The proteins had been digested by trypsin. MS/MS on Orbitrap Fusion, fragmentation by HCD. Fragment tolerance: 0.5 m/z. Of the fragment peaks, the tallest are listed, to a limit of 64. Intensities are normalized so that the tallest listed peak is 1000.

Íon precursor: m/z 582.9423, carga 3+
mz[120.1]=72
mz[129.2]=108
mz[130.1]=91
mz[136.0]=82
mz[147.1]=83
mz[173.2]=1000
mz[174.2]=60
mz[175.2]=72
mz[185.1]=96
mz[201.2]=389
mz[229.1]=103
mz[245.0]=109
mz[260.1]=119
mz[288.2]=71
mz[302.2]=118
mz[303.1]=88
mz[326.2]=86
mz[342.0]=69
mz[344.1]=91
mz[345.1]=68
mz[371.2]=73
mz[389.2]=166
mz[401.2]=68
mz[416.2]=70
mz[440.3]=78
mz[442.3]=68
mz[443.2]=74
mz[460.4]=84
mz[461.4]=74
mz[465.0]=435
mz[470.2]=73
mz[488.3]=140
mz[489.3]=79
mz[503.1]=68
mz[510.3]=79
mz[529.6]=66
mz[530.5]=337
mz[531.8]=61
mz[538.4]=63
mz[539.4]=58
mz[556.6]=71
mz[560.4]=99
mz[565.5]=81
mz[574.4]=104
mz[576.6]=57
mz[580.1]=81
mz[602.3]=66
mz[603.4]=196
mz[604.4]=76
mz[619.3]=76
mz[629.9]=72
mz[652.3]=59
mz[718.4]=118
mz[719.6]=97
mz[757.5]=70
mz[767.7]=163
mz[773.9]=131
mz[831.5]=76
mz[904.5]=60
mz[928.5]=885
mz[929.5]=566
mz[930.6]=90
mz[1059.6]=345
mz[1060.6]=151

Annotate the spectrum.
175.2: y1 +R, 440.3: y4 +HAG, 603.4: y5 +Y, 302.2: y5^2, 718.4: y6 +D, 831.5: y7 +L, 416.2: y7^2, 928.5: y8 +P, 465.0: y8^2, 1059.6: y9 +M, 530.5: y9^2, 580.1: y10^2 +V, 773.9: y14^2, 201.2: b2 +SL, 288.2: b3 +S, 460.4: b5 +GD, 442.3: b5-H2O, 401.2: b8-H2O^2, 173.2: a2, 136.0: Imm-Y, 604.4: y5 M+1, 929.5: y8 M+1, 1060.6: y9 M+1

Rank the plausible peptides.
SLSGDEVMPLDYHAGR (99%)

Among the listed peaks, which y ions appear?
y1, y4, y5, y6, y7, y8, y9, y10 and y14.

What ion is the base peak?
At m/z 173.2 the ion is a2, which denotes the first 2 residues (SL), charge 1+, minus CO.

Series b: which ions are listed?
b2, b3 and b5.

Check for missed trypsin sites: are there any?
There are none.